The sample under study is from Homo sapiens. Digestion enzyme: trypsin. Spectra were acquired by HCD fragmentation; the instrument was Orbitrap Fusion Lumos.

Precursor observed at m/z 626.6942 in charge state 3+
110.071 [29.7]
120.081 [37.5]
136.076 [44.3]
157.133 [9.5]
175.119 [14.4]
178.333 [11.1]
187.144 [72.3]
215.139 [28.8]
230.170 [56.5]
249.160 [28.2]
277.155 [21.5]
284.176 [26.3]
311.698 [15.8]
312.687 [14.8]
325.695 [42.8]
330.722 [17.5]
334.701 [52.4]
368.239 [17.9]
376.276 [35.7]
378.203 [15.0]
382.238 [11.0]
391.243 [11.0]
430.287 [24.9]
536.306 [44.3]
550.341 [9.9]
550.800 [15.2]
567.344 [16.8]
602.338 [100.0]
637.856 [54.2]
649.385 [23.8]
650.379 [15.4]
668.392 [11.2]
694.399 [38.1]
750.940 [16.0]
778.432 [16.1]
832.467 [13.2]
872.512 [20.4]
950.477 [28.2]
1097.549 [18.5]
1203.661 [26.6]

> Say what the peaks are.
| m/z | ion |
|---|---|
| 120.08 | imm. F |
| 136.08 | imm. Y |
| 175.12 | y1 |
| 187.14 | a2 |
| 215.14 | b2 |
| 230.17 | whole tag |
| 249.16 | int(LY-CO) |
| 277.16 | int(LY) |
| 330.72 | y3 2+ |
| 378.20 | b3 |
| 602.34 | y8 2+ |
| 637.86 | y9 2+ |
| 694.40 | y10 2+ |
| 750.94 | y11 2+ |
| 832.47 | y12 2+ |
| 872.51 | y5 |
| 1203.66 | y8 |

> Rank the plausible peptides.
TLYLLAPSFPDK[TMT6plex]QR, very strong